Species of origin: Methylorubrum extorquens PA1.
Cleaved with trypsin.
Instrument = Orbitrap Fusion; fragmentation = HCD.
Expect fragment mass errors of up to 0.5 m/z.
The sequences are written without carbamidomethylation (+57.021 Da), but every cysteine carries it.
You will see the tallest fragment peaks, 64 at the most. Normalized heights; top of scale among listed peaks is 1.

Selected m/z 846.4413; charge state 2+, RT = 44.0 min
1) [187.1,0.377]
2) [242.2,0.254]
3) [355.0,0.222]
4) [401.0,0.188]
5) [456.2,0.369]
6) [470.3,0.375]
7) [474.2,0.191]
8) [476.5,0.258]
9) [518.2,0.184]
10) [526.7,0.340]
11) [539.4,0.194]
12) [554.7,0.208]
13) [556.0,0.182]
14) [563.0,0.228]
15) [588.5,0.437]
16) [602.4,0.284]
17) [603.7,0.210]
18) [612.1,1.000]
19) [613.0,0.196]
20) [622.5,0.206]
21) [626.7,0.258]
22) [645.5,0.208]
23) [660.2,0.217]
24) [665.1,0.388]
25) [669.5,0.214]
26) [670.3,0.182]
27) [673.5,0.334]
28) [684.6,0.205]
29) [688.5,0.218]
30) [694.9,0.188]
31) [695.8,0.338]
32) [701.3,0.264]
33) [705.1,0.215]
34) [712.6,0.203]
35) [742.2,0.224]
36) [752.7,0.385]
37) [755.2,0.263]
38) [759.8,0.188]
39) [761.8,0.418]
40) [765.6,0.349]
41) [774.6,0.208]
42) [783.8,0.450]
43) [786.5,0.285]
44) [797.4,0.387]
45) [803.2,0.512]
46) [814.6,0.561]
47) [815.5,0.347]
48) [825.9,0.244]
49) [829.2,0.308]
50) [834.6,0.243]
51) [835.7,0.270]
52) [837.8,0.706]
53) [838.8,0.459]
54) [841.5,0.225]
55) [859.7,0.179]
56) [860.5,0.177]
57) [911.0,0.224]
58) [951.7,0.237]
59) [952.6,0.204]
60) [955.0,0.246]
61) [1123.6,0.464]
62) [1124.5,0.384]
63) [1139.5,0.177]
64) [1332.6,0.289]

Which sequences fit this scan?
VAAIDVGDHPEGIAATR
Assignment confidence: 99%
Alternatives: none

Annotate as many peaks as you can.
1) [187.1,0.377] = ?
2) [242.2,0.254] = b(3)
3) [355.0,0.222] = ?
4) [401.0,0.188] = ?
5) [456.2,0.369] = ?
6) [470.3,0.375] = b(5)
7) [474.2,0.191] = ?
8) [476.5,0.258] = y(9)++
9) [518.2,0.184] = ?
10) [526.7,0.340] = ?
11) [539.4,0.194] = ?
12) [554.7,0.208] = ?
13) [556.0,0.182] = ?
14) [563.0,0.228] = ?
15) [588.5,0.437] = y(6)
16) [602.4,0.284] = ?
17) [603.7,0.210] = ?
18) [612.1,1.000] = y(12)++
19) [613.0,0.196] = ?
20) [622.5,0.206] = ?
21) [626.7,0.258] = ?
22) [645.5,0.208] = ?
23) [660.2,0.217] = ?
24) [665.1,0.388] = ?
25) [669.5,0.214] = y(13)++
26) [670.3,0.182] = ?
27) [673.5,0.334] = b(14)++
28) [684.6,0.205] = ?
29) [688.5,0.218] = ?
30) [694.9,0.188] = ?
31) [695.8,0.338] = ?
32) [701.3,0.264] = ?
33) [705.1,0.215] = ?
34) [712.6,0.203] = ?
35) [742.2,0.224] = ?
36) [752.7,0.385] = ?
37) [755.2,0.263] = ?
38) [759.8,0.188] = ?
39) [761.8,0.418] = y(15)++
40) [765.6,0.349] = ?
41) [774.6,0.208] = ?
42) [783.8,0.450] = ?
43) [786.5,0.285] = ?
44) [797.4,0.387] = ?
45) [803.2,0.512] = ?
46) [814.6,0.561] = y(8)
47) [815.5,0.347] = y(8) 13C
48) [825.9,0.244] = ?
49) [829.2,0.308] = ?
50) [834.6,0.243] = ?
51) [835.7,0.270] = ?
52) [837.8,0.706] = prec-H2O++
53) [838.8,0.459] = ?
54) [841.5,0.225] = ?
55) [859.7,0.179] = ?
56) [860.5,0.177] = b(9)-H2O
57) [911.0,0.224] = ?
58) [951.7,0.237] = y(9)
59) [952.6,0.204] = ?
60) [955.0,0.246] = ?
61) [1123.6,0.464] = y(11)
62) [1124.5,0.384] = y(11) 13C
63) [1139.5,0.177] = ?
64) [1332.6,0.289] = ?

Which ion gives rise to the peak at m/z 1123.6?
The signal at m/z 1123.6 corresponds to y(11), namely the last 11 residues (GDHPEGIAATR), charge 1+.